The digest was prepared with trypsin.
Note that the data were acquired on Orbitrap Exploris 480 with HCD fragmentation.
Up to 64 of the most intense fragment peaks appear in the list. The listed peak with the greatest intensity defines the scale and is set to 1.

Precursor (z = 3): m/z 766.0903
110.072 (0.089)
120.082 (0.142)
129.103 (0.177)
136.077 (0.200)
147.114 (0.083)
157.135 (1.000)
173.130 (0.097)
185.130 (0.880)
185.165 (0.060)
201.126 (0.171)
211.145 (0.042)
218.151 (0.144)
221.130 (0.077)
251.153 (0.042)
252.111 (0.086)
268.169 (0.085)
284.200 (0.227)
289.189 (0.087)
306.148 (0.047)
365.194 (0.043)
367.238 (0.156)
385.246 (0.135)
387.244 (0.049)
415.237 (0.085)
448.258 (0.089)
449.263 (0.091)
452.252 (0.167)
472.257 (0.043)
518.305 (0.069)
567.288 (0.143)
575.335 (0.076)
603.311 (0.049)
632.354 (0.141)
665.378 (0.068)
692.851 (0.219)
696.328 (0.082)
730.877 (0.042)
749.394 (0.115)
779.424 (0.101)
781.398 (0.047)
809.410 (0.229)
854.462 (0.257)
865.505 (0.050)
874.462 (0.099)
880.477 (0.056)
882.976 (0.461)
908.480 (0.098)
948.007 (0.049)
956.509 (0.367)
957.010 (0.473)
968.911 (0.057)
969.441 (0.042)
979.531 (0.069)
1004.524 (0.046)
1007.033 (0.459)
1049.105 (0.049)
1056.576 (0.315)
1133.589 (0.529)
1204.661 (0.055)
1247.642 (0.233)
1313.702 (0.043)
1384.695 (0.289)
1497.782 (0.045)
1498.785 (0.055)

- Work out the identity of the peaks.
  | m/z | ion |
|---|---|
| 157.135 | a2 |
| 185.130 | b2 |
| 1133.589 | y10 |
| 957.010 | y17^2 isotope |
| 882.976 | y16^2 |
| 1007.033 | y18^2 |
| 956.509 | y17^2 |
| 1056.576 | y19^2 |
| 1384.695 | y12 |
| 854.462 | y15^2 |
| 1247.642 | y11 |
| 809.410 | y7 |
| 284.200 | b3 |
| 692.851 | y12^2 |
| 136.077 | imm Y |
| 129.103 | y1-H2O |
| 201.126 | y2-NH3 |
| 452.252 | y4 |
| 367.238 | b4-H2O |
| 218.151 | y2 |
| 567.288 | y5 |
| 120.082 | imm F |
| 385.246 | b4 |
| 749.394 | y13^2 |
| 874.462 | y16-NH3^2 |
| 908.480 | y8 |
| 110.072 | imm H |
| 289.189 | y3 |
| 252.111 | internal-HN |
| 268.169 | internal-GPI |
| 415.237 | internal-FGPI |
| 147.114 | y1 |
| 696.328 | y6 |
| 575.335 | internal-PIIHN |
| 1498.785 | y13 isotope |
| 948.007 | y17-NH3^2 |
| 306.148 | internal-TFG |
| 1497.782 | y13 |
| 365.194 | internal-IHN |
| 251.153 | internal-IH |
| 211.145 | internal-PI |

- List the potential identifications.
  AIVTFGPIIHNPQVLEDYAAK [0.99]

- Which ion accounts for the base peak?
  Assignment for m/z 157.135: a2, i.e. the first 2 residues (AI), charge 1+, minus CO.

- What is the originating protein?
  4-hydroxy-3-methylbut-2-enyl diphosphate reductase (ispH, A0A4P6HMV3, Solidesulfovibrio carbinolicus), residues 37 to 57.

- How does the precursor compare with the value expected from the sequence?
  From the calculated m/z, 766.0827, an error of +9.9 ppm follows.